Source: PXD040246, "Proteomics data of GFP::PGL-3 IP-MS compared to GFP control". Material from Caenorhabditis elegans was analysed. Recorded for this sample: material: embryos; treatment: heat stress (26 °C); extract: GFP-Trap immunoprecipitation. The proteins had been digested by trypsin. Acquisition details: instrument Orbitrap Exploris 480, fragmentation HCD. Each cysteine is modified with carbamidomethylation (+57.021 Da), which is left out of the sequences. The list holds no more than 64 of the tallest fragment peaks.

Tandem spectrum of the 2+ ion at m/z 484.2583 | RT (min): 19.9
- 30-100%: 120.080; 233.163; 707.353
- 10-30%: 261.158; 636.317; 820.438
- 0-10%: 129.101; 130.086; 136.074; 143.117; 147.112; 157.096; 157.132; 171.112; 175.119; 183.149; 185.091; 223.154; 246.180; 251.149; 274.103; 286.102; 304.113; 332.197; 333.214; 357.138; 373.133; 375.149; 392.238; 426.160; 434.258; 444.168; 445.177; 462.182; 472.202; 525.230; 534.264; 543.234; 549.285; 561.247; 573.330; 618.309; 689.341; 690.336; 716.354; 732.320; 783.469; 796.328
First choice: FIASDTSVK
Confidence: very strong, 99%
Modified residues: none | Chemical formula: C43H70N10O15 | Monoisotopic mass: 966.5022 Da | Explained intensity: 82% | Backbone bonds with an ion: 8 of 8 | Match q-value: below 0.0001 | From protein: Tetratricopeptide repeat-containing protein trd-1 (trd-1, P41842) | Location: 714-722 | Precursor neutral mass: 966.502 Da
Interpreted peaks:
y1+	147.112
y2+	246.180
y3+	333.214
y4+	434.258
y5+	549.285
y6+	636.317
y7+	707.353
y8+	820.438
b2+	261.158
b3+	332.197
y1-H2O+	129.101
y1-NH3+	130.086
y6-H2O+	618.309
y7-H2O+	689.341
a2+	233.163
internal-ASD	274.103
internal-SDT-H2O	286.102
internal-SDT	304.113
internal-ASDT	375.149
immonium F	120.080